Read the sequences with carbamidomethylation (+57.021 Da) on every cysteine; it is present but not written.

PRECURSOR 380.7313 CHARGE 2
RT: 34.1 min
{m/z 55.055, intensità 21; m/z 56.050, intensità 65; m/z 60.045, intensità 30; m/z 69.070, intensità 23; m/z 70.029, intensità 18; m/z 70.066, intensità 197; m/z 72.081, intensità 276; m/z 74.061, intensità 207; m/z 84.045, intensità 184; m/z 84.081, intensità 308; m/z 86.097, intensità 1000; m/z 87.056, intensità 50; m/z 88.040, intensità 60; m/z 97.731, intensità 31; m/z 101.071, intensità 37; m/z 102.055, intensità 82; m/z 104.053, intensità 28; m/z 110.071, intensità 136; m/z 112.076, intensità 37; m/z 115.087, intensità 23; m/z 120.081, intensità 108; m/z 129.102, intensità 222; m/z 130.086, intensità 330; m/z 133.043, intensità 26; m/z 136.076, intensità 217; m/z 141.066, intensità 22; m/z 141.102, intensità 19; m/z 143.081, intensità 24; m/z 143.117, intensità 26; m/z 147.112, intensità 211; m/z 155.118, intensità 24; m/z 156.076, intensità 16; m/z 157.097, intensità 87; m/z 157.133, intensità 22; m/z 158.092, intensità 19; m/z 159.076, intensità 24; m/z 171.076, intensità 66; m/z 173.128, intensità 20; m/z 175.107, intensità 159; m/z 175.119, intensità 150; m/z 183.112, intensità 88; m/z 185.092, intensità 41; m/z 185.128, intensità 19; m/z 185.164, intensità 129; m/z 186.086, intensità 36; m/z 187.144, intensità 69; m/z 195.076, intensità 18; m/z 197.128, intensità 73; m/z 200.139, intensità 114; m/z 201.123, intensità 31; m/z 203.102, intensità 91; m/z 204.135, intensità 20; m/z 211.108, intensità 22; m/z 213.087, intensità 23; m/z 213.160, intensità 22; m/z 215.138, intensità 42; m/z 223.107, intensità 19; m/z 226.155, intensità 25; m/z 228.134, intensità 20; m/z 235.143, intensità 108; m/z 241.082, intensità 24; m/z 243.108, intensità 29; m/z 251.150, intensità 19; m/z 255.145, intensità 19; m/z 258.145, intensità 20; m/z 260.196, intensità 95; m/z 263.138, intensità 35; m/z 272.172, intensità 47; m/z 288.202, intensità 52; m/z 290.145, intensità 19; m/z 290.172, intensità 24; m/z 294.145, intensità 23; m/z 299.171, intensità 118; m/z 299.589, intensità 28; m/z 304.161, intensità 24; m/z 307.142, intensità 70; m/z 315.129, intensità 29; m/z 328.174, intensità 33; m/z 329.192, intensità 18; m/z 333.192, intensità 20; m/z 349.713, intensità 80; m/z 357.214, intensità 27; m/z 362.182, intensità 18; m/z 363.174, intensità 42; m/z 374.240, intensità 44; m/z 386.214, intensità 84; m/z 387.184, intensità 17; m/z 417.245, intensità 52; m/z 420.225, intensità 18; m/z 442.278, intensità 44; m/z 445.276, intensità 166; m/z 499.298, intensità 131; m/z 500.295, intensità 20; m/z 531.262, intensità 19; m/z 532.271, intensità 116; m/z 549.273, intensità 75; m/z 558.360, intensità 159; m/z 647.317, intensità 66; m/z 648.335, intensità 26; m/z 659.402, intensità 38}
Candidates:
1. TTIANLK: 0.99
Theoretical neutral mass: 759.4491 Da | Share of listed intensity explained: 43% | Bond coverage: 6 of 6 | Taxon: Mus musculus | Neutral mass: 759.448 Da
Fragment annotation: y1 (147.112), y2 (260.196), y3 (374.240), y4 (445.276), y5 (558.360), y6 (659.402), b2 (203.102), y1-H2O (129.102), y1-NH3 (130.086), y3-NH3 (357.214), b2-H2O (185.092), a1 (74.061), a2 (175.107), int(IAN) (299.171), imm(K-NH3) (84.081), imm(L/I) (86.097), imm(N) (87.056)

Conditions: Derived from Mus musculus. Enzymatic digestion was performed using trypsin. Instrument: Q Exactive Plus; fragmentation: HCD.